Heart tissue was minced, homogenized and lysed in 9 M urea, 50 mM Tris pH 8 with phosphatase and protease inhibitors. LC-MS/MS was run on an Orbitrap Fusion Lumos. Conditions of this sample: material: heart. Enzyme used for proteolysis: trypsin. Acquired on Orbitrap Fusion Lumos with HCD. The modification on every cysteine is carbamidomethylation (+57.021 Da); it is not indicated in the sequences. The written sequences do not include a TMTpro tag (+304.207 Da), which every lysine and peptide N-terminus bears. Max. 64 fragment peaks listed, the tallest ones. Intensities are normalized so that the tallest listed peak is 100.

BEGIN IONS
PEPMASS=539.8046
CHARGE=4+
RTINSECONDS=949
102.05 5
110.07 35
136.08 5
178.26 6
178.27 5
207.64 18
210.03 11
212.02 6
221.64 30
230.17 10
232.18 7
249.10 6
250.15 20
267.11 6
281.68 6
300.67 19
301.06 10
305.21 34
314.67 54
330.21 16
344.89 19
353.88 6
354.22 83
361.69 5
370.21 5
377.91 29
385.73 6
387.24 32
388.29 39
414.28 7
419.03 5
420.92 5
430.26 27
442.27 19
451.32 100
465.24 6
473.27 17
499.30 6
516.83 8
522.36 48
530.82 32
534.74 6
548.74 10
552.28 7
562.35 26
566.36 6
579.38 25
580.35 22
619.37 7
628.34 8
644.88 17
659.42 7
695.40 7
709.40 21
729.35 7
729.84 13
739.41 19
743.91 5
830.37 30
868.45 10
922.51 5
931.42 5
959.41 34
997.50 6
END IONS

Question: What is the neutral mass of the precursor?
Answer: It is 2155.189 Da, since (m/z − 1.00728) × 4 gives that value.

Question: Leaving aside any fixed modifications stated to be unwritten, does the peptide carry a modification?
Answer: No, there is none to report.

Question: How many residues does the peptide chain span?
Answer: It has 10 residues.

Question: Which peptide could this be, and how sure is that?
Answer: HGEKVEECQK (99%)

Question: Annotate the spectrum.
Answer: [(102.05, "immonium E"), (110.07, "immonium H"), (221.64, "b_1(2+)"), (250.15, "b_2(2+)"), (281.68, "y_2-NH3(2+)"), (305.21, "intact tag"), (314.67, "b_3(2+)"), (354.22, "b_4(3+)"), (361.69, "y_3-NH3(2+)"), (370.21, "y_3(2+)"), (387.24, "b_5(3+)"), (414.28, "a_1"), (430.26, "b_6(3+)"), (442.27, "b_1"), (451.32, "y_1"), (473.27, "b_7(3+)"), (499.30, "b_2"), (530.82, "b_4(2+)"), (562.35, "y_2-NH3"), (579.38, "y_2"), (580.35, "b_5(2+)"), (619.37, "int GEK"), (628.34, "b_3"), (644.88, "b_6(2+)"), (709.40, "b_7(2+)"), (739.41, "y_3"), (868.45, "y_4"), (997.50, "y_5")]

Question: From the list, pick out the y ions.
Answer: y1, y2, y3, y4 and y5.

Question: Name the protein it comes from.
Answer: Plectin (Plec, Q9QXS1), residues 1406 to 1415.

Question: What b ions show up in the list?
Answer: b1, b2, b3, b4, b5, b6 and b7.

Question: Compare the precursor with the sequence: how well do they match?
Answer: The deviation from the calculated m/z of 539.8042 is +0.7 ppm.